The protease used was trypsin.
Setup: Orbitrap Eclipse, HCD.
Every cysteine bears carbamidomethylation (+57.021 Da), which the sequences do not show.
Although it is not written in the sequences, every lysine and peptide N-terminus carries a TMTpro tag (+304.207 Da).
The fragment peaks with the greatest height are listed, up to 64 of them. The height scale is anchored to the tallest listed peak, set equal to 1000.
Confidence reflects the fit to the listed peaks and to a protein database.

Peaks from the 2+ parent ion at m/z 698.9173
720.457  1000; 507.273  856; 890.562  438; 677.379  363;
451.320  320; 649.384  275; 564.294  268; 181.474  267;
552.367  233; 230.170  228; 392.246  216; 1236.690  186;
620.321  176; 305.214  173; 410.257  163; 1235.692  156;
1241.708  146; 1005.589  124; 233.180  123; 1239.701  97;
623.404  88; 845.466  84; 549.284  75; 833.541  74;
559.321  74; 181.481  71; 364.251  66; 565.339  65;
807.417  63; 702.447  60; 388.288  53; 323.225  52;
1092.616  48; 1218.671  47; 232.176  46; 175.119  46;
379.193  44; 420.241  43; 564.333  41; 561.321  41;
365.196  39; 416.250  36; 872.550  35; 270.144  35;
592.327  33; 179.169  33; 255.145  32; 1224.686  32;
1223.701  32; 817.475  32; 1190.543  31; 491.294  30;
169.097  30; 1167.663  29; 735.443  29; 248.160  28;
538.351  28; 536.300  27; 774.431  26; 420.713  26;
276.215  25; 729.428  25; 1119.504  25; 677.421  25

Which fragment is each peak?
* 451.320 = y1
* 552.367 = y2
* 623.404 = y3
* 720.457 = y4
* 833.541 = y5
* 890.562 = y6
* 1005.589 = y7
* 392.246 = b1
* 507.273 = b2
* 564.294 = b3
* 677.379 = b4
* 774.431 = b5
* 845.466 = b6
* 702.447 = y4-H2O
* 872.550 = y6-H2O
* 364.251 = a1
* 536.300 = a3
* 649.384 = a4
* 817.475 = a6
* 169.097 = int PA
* 270.144 = int PAT
* 305.214 = cleaved tag

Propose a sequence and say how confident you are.
SN(+0.98)GLPATK
Confidence: near certain, 99%

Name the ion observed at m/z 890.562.
m/z 890.562, ion y6, the last 6 residues (GLPATK), charge 1+.

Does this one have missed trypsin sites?
None were missed.

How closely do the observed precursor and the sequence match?
By calculation the m/z is 698.9182, which means an error of -1.3 ppm.